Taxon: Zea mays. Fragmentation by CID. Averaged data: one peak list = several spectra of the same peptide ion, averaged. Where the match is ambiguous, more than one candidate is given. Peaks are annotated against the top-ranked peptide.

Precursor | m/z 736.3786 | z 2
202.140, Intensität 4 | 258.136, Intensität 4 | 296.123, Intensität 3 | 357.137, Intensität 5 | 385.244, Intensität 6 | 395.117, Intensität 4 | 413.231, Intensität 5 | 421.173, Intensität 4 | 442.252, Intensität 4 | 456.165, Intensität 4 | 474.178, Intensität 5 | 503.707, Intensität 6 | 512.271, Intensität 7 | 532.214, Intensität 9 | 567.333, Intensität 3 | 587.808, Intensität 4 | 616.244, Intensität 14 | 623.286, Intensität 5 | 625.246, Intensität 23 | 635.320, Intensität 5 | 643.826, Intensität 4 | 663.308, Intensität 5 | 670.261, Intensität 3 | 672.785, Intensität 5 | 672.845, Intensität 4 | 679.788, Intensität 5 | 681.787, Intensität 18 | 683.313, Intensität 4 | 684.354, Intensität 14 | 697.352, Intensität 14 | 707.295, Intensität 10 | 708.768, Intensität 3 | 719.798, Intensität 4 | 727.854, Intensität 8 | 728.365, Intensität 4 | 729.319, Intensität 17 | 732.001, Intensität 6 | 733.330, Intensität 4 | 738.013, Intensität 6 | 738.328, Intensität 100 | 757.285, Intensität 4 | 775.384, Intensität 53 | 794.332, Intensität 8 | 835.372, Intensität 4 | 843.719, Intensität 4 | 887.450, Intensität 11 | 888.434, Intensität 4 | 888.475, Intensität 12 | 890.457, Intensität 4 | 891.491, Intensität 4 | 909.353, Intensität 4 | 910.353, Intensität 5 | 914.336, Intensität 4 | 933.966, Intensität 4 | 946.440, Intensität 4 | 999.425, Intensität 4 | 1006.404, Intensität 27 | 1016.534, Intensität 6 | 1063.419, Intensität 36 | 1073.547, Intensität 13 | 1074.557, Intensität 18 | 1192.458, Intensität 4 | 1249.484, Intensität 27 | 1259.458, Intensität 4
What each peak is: 775.384 -> y7, 888.475 -> y8, 1016.534 -> y9, 1073.547 -> y10, 643.826 -> y12²⁺, 697.352 -> b7, 635.320 -> y12-NH3²⁺, 727.854 -> precursor-NH3²⁺, 728.365 -> precursor-NH3²⁺ isotope
Ranked matches:
- GQNVGQLPTSTVDR, 0.90
Modifications: none
Elemental formula: C60H102N20O23
Theoretical neutral mass: 1470.7427 Da
Explained intensity: 19%
Residues the ladder does not order: G1-Q2, N3-V4, P8-R14